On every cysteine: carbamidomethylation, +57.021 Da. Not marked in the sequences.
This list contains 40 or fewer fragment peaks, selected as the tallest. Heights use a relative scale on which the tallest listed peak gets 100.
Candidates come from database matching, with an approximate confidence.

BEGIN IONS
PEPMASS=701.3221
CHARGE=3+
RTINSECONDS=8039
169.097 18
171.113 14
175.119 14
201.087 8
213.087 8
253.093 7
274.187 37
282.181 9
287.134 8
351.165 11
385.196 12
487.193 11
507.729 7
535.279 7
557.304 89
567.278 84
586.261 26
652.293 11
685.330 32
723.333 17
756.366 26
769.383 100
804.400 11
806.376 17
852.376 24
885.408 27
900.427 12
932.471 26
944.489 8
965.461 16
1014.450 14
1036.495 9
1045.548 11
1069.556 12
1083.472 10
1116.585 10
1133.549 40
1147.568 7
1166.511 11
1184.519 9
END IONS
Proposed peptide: DHYAVVAEESTMPDPADVR
Estimated probability: 0.99
Mods: none; Formula: C89H136N24O33S; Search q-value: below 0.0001
Explained peaks:
* 769.383 = y7
* 557.304 = y5
* 274.187 = y2
* 685.330 = b6
* 885.408 = b8
* 586.261 = b5
* 756.366 = b7
* 169.097 = internal-PA
* 1014.450 = b9
* 175.119 = y1
* 385.196 = y7^2+
* 900.427 = y8
* 487.193 = b4
* 1083.472 = b10-18
* 1184.519 = b11-18
* 201.087 = internal-AE
* 213.087 = internal-PD
* 253.093 = b2
* 507.729 = b9^2+
Further peaks fit a co-eluting peptide: GLVPAIEAADAM(+15.99)TK (2+, m/z 701.87): b2 171.113, y6 652.293, y7 723.333, y8 852.376, y9 965.461, y10 1036.495, y11 1133.549

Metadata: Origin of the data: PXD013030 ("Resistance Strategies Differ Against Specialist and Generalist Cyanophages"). Enzyme: trypsin. Instrument and fragmentation method: Q Exactive, HCD.